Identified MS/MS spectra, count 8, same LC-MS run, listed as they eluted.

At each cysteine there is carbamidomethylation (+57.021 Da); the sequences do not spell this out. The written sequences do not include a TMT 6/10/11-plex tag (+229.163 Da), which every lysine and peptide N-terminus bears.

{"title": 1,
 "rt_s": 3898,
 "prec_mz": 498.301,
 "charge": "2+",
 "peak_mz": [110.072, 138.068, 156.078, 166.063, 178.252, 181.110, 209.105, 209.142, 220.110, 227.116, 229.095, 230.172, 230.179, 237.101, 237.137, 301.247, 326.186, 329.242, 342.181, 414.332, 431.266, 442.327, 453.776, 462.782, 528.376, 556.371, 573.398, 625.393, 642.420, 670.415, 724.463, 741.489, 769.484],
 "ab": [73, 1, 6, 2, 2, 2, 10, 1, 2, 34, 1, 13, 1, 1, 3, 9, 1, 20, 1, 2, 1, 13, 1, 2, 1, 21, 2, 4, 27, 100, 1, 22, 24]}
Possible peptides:
* VIGGNVHA	99%
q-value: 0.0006
Measured neutral mass: 994.587 Da
Cleavage: one end was not made by the enzyme
Fragment ions:
m/z 110.072: imm H
m/z 209.105: y2-H2O+
m/z 209.142: int. VH-CO
m/z 227.116: y2+
m/z 229.095: int. GGN
m/z 230.172: whole tag
m/z 237.137: int. VH
m/z 301.247: a1+
m/z 326.186: y3+
m/z 329.242: b1+
m/z 342.181: int. IGGN
m/z 414.332: a2+
m/z 442.327: b2+
m/z 453.776: b7++
m/z 528.376: a4+
m/z 556.371: b4+
m/z 642.420: a5+
m/z 670.415: b5+
m/z 741.489: a6+
m/z 769.484: b6+

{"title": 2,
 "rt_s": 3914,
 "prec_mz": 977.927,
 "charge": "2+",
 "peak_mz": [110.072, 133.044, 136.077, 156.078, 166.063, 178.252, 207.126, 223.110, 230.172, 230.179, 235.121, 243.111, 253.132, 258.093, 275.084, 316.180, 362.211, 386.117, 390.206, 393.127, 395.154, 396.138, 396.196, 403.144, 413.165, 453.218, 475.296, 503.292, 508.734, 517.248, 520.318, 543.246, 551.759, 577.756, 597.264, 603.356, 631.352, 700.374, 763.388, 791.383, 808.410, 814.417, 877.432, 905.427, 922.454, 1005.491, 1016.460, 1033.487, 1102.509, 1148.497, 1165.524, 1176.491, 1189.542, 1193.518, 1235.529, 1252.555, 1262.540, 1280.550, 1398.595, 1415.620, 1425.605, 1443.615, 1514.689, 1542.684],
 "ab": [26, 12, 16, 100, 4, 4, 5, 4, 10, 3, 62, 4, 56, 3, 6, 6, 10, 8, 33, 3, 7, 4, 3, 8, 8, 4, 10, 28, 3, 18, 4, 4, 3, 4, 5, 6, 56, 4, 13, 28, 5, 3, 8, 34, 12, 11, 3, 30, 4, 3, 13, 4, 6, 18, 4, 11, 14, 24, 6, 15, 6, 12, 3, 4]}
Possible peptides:
* CIQCNQCSYVCPH	99%
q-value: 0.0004
Measured neutral mass: 1953.839 Da
Cleavage: one end was not made by the enzyme
Fragment ions:
m/z 110.072: imm H
m/z 133.044: imm C(cam)
m/z 136.077: imm Y
m/z 156.078: y1+
m/z 230.172: whole tag
m/z 235.121: y2-H2O+
m/z 243.111: int. NQ
m/z 253.132: y2+
m/z 258.093: int. CP
m/z 275.084: int. CN
m/z 362.211: a1+
m/z 390.206: b1+
m/z 395.154: y3-H2O+
m/z 403.144: int. QCN
m/z 413.165: y3+
m/z 475.296: a2+
m/z 503.292: b2+
m/z 603.356: a3+
m/z 631.352: b3+
m/z 763.388: a4+
m/z 791.383: b4+
m/z 877.432: a5+
m/z 905.427: b5+
m/z 1005.491: a6+
m/z 1016.460: b6-NH3+
m/z 1033.487: b6+
m/z 1165.524: a7+
m/z 1176.491: b7-NH3+
m/z 1193.518: b7+
m/z 1252.555: a8+
m/z 1262.540: b8-H2O+
m/z 1280.550: b8+
m/z 1415.620: a9+
m/z 1425.605: b9-H2O+
m/z 1443.615: b9+
m/z 1514.689: a10+
m/z 1542.684: b10+

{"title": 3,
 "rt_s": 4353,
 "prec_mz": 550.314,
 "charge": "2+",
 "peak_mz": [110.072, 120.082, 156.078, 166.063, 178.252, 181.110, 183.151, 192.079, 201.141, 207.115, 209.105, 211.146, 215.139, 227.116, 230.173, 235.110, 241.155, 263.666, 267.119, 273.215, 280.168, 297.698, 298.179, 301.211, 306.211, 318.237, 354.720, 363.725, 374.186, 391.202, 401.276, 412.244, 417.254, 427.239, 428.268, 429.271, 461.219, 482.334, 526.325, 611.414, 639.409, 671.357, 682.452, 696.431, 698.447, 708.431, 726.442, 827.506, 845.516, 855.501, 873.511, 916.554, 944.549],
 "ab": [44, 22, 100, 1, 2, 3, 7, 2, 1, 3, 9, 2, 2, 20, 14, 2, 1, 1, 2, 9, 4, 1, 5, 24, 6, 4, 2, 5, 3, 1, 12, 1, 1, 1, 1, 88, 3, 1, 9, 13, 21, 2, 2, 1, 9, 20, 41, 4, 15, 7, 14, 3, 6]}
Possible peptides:
* AQPISFAH	99%
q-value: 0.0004
Measured neutral mass: 1098.613 Da
Cleavage: one end was not made by the enzyme
Fragment ions:
m/z 110.072: imm H
m/z 120.082: imm F
m/z 156.078: y1+
m/z 183.151: int. PI-CO
m/z 207.115: int. SF-CO
m/z 209.105: y2-H2O+
m/z 211.146: int. PI
m/z 227.116: y2+
m/z 230.173: whole tag
m/z 235.110: int. SF
m/z 273.215: a1+
m/z 280.168: int. PIS-H2O
m/z 298.179: int. PIS
m/z 301.211: b1+
m/z 374.186: y3+
m/z 401.276: a2+
m/z 412.244: b2-NH3+
m/z 429.271: b2+
m/z 461.219: y4+
m/z 526.325: b3+
m/z 611.414: a4+
m/z 639.409: b4+
m/z 671.357: y6+
m/z 698.447: a5+
m/z 708.431: b5-H2O+
m/z 726.442: b5+
m/z 845.516: a6+
m/z 855.501: b6-H2O+
m/z 873.511: b6+
m/z 916.554: a7+
m/z 944.549: b7+

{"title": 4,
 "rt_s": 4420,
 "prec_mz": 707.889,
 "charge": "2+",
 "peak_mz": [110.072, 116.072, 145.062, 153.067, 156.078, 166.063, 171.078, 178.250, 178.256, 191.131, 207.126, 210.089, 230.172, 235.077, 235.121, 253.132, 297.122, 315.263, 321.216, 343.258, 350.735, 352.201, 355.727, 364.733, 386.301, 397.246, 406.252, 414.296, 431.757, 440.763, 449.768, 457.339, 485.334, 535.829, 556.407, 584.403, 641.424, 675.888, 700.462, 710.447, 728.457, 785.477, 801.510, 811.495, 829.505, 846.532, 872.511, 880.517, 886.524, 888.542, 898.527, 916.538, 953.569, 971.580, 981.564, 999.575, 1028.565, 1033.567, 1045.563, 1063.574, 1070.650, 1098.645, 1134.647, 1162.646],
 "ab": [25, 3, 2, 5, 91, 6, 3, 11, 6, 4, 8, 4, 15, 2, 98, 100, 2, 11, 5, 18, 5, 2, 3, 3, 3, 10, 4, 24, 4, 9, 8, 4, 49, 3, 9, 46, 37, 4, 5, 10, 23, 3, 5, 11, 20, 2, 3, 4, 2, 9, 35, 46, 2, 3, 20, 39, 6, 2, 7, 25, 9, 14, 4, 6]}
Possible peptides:
* LAAVGSTSM[Oxidation]VPH	99%
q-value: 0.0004
Measured neutral mass: 1413.763 Da
Cleavage: one end was not made by the enzyme
Fragment ions:
m/z 110.072: imm H
m/z 145.062: int. GS
m/z 156.078: y1+
m/z 230.172: whole tag
m/z 235.077: int. SM[Oxidation]
m/z 235.121: y2-H2O+
m/z 253.132: y2+
m/z 315.263: a1+
m/z 343.258: b1+
m/z 352.201: y3+
m/z 386.301: a2+
m/z 414.296: b2+
m/z 457.339: a3+
m/z 485.334: b3+
m/z 556.407: a4+
m/z 584.403: b4+
m/z 641.424: b5+
m/z 675.888: prec-CH4SO++
m/z 700.462: a6+
m/z 710.447: b6-H2O+
m/z 728.457: b6+
m/z 801.510: a7+
m/z 811.495: b7-H2O+
m/z 829.505: b7+
m/z 888.542: a8+
m/z 898.527: b8-H2O+
m/z 916.538: b8+
m/z 999.575: b9-CH4SO+
m/z 1045.563: b9-H2O+
m/z 1063.574: b9+
m/z 1098.645: b10-CH4SO+
m/z 1134.647: a10+
m/z 1162.646: b10+

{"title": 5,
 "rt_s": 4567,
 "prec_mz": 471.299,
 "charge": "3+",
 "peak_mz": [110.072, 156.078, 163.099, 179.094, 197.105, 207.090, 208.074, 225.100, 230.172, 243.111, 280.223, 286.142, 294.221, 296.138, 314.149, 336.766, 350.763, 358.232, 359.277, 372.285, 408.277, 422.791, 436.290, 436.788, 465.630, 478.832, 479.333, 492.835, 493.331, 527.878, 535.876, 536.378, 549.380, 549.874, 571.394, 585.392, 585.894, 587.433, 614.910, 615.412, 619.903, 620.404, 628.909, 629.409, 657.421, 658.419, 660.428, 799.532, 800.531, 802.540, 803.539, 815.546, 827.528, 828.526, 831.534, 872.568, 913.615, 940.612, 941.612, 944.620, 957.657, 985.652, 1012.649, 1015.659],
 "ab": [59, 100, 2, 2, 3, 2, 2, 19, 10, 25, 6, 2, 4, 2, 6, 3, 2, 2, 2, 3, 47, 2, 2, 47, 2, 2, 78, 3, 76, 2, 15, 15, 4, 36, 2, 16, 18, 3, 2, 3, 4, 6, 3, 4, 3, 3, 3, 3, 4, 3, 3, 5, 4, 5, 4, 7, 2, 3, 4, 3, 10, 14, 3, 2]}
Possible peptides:
* KIDGLIASH	99%
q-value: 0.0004
Measured neutral mass: 1410.875 Da
Cleavage: one end was not made by the enzyme
Fragment ions:
m/z 110.072: imm H
m/z 156.078: y1+
m/z 225.100: y2-H2O+
m/z 230.172: whole tag
m/z 243.111: y2+
m/z 286.142: int. IDG
m/z 294.221: b1++
m/z 296.138: y3-H2O+
m/z 314.149: y3+
m/z 350.763: b2++
m/z 408.277: b3++
m/z 436.788: b4++
m/z 493.331: b5++
m/z 549.874: b6++
m/z 585.392: b7++
m/z 585.894: b7++ 13C
m/z 587.433: b1+
m/z 619.903: b8-H2O++
m/z 620.404: b8-H2O++ 13C
m/z 628.909: b8++
m/z 629.409: b8++ 13C
m/z 815.546: b3+
m/z 872.568: b4+
m/z 957.657: a5+
m/z 985.652: b5+

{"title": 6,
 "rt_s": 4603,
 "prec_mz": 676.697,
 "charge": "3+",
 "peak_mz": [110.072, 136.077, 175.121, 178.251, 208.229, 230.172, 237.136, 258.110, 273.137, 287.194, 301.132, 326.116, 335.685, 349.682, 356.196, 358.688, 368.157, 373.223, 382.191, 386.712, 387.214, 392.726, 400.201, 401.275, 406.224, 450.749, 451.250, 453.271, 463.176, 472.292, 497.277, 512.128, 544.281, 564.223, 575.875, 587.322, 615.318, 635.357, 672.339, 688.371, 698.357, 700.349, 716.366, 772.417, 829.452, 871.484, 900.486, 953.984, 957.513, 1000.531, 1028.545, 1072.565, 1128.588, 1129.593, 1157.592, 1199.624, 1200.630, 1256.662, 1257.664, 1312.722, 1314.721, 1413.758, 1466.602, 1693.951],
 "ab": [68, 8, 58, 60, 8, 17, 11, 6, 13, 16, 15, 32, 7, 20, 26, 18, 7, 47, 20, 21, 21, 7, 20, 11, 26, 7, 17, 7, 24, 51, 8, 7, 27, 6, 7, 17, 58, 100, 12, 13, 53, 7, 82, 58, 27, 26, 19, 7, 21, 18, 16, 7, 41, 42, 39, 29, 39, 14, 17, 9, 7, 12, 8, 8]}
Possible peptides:
* GPCATLAGAEVHYVPTR	99%
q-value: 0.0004
Measured neutral mass: 2027.069 Da
Cleavage: one end was not made by the enzyme
Fragment ions:
m/z 110.072: imm H
m/z 136.077: imm Y
m/z 175.121: y1+
m/z 230.172: whole tag
m/z 237.136: int. VH
m/z 258.110: int. GAE
m/z 273.137: int. HY-CO
m/z 287.194: b1+
m/z 301.132: int. HY
m/z 356.196: y3-NH3+
m/z 373.223: y3+
m/z 386.712: y6++
m/z 387.214: y6++ 13C
m/z 400.201: int. VHY
m/z 472.292: y4+
m/z 544.281: b3+
m/z 587.322: a4+
m/z 615.318: b4+
m/z 635.357: y5+
m/z 688.371: a5+
m/z 698.357: b5-H2O+
m/z 716.366: b5+
m/z 772.417: y6+
m/z 829.452: b6+
m/z 871.484: y7+
m/z 900.486: b7+
m/z 957.513: b8+
m/z 1000.531: y8+
m/z 1028.545: b9+
m/z 1128.588: y10+
m/z 1129.593: a10+
m/z 1157.592: b10+
m/z 1199.624: y11+
m/z 1200.630: y11+ 13C
m/z 1256.662: b11+
m/z 1257.664: b11+ 13C
m/z 1312.722: y12+
m/z 1413.758: y13+

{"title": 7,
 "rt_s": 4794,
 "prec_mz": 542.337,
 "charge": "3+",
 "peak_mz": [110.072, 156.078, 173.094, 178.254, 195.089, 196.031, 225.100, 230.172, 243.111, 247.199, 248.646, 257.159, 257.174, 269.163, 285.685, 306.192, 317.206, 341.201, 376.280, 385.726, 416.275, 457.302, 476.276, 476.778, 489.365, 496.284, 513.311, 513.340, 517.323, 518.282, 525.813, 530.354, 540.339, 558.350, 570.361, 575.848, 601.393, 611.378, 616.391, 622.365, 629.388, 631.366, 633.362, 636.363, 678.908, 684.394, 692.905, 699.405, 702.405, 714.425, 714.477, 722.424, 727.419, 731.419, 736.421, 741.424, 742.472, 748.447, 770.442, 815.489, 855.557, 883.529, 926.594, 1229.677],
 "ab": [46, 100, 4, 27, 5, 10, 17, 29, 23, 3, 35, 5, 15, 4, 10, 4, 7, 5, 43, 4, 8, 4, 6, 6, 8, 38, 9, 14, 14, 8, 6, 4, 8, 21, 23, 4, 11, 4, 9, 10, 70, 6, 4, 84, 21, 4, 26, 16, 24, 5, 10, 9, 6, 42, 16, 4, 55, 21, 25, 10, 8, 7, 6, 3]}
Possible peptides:
* GIGTALIAEGHK	99%
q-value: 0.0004
Measured neutral mass: 1623.989 Da
Cleavage: one end was not made by the enzyme
Fragment ions:
m/z 110.072: imm H
m/z 230.172: whole tag
m/z 257.174: y2++
m/z 285.685: y3++
m/z 341.201: y4-H2O++
m/z 376.280: y1+
m/z 385.726: y5++
m/z 457.302: b3+
m/z 513.340: y2+
m/z 525.813: y8-NH3++
m/z 530.354: a4+
m/z 540.339: b4-H2O+
m/z 558.350: b4+
m/z 570.361: y3+
m/z 575.848: y9-H2O++
m/z 601.393: a5+
m/z 611.378: b5-H2O+
m/z 629.388: b5+
m/z 699.405: y4+
m/z 714.477: a6+
m/z 742.472: b6+
m/z 770.442: y5+
m/z 855.557: b7+
m/z 883.529: y6+
m/z 926.594: b8+

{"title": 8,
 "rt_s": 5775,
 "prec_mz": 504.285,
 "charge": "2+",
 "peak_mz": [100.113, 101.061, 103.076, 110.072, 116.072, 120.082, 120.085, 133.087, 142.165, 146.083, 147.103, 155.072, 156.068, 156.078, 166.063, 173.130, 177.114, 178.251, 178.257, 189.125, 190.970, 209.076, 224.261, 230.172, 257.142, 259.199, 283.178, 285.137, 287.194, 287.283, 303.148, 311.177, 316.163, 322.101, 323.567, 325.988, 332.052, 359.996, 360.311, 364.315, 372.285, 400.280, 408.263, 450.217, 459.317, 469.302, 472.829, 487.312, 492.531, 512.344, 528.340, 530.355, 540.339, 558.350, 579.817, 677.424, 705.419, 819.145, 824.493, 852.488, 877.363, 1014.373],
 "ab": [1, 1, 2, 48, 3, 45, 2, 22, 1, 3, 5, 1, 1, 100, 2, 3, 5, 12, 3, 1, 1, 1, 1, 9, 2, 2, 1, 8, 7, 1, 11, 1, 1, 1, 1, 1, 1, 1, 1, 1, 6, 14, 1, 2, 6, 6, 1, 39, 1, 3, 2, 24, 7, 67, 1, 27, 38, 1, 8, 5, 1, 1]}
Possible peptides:
* GLSAFFH	98%
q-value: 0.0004
Measured neutral mass: 1006.555 Da
Cleavage: one end was not made by the enzyme
Fragment ions:
m/z 110.072: imm H
m/z 120.082: imm F
m/z 156.078: y1+
m/z 230.172: whole tag
m/z 259.199: a1+
m/z 285.137: y2-H2O+
m/z 287.194: b1+
m/z 303.148: y2+
m/z 372.285: a2+
m/z 400.280: b2+
m/z 450.217: y3+
m/z 459.317: a3+
m/z 469.302: b3-H2O+
m/z 487.312: b3+
m/z 530.355: a4+
m/z 540.339: b4-H2O+
m/z 558.350: b4+
m/z 677.424: a5+
m/z 705.419: b5+
m/z 824.493: a6+
m/z 852.488: b6+

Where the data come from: The origin of the sample is Desulfitobacterium hafniense DCB-2. Cell pellets sonicated, SDS-solubilised, FASP digestion with Lys-C/trypsin, TMT10plex labelling, pooled, OFF-Gel fractionation into 12 fractions; nano RP C18 LC on Orbitrap Fusion Lumos, top-speed DDA with HCD. Experimental condition: strain: DCB-2; material: cells; extract: OFF-Gel peptide fraction; fraction: 10. Digestion enzyme: trypsin. Mass spectrometer Orbitrap Fusion Lumos, fragmentation HCD.